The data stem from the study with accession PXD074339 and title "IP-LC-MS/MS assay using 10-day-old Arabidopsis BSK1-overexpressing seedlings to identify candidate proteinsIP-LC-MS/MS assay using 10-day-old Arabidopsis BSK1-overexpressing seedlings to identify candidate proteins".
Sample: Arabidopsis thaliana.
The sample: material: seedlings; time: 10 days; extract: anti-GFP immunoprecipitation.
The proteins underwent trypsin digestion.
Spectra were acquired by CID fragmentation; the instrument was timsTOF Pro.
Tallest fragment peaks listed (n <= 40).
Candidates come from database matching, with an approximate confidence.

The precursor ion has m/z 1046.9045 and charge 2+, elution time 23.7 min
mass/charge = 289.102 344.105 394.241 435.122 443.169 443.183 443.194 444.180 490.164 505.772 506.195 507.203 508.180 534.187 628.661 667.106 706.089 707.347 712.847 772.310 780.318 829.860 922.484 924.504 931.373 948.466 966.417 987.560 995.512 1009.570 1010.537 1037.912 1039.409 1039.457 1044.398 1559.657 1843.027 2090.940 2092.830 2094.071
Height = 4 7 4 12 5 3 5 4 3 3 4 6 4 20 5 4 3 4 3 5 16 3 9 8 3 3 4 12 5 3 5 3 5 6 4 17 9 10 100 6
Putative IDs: {"C[Carbamidomethyl]NC[Carbamidomethyl]VPPGTYGNYDKC[Carbamidomethyl]QC[Carbamidomethyl]": "60%"}
Ion assignments: 534.187 is b4+, 780.318 is y13++, 1044.398 is y8+, 1037.912 is precursor-H2O++, 829.860 is y14++